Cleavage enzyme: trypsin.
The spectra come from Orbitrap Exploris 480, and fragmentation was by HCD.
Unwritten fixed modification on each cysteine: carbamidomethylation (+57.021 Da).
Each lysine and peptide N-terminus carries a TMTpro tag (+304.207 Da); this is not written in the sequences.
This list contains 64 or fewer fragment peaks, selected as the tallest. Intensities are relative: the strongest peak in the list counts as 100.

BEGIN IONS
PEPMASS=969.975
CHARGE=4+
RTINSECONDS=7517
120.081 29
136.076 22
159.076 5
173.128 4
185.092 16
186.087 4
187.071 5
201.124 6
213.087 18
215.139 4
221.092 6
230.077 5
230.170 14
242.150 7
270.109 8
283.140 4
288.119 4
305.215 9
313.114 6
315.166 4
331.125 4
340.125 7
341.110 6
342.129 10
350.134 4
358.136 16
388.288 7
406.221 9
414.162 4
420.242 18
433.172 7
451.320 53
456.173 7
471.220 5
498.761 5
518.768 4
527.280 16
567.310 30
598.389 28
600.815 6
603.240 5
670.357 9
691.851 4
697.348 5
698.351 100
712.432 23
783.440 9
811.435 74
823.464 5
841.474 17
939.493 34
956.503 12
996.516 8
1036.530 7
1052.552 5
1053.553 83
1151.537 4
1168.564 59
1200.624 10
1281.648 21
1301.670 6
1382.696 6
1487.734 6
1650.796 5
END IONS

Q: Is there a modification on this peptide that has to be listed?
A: No reportable modification.

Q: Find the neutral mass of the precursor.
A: 3875.871 Da, the result of (m/z minus 1.00728) times 4.

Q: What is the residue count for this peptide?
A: Peptide length = 31 residues.

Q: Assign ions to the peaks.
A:
451.320: y1
598.389: y2
712.432: y3
841.474: y4
956.503: y5
527.280: y6++
1200.624: y7
600.815: y7++
1301.670: y8
1487.734: y10
1650.796: y11
420.242: b1
567.310: b2
698.351: b3
811.435: b4
939.493: b5
996.516: b6
1168.564: b8
1281.648: b9
1382.696: b10
823.464: y4-H2O
518.768: y6-NH3++
1151.537: b8-NH3
670.357: a3
783.440: a4
159.076: internal-TG
173.128: internal-SI-CO
185.092: internal-PD-CO
186.087: internal-QG
187.071: internal-GE
201.124: internal-SI
213.087: internal-PD
215.139: internal-IT
221.092: internal-YG
230.077: internal-GGD
242.150: internal-IQ
270.109: internal-GET-H2O
288.119: internal-GET
315.166: internal-TGGV
331.125: internal-TGDG
342.129: internal-PDE
350.134: internal-YGE
358.136: internal-QGGD
456.173: internal-PDEN
603.240: internal-PDENF
120.081: imm. F
136.076: imm. Y
305.215: whole tag

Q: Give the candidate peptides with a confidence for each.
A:
* DFMIQGGDITTGDGTGGVSIYGETFPDENFK (very high)

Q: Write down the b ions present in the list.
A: b1, b2, b3, b4, b5, b6, b8, b9 and b10.

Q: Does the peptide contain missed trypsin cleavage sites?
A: None present.

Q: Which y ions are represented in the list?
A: y1, y2, y3, y4, y5, y6, y7, y8, y10 and y11.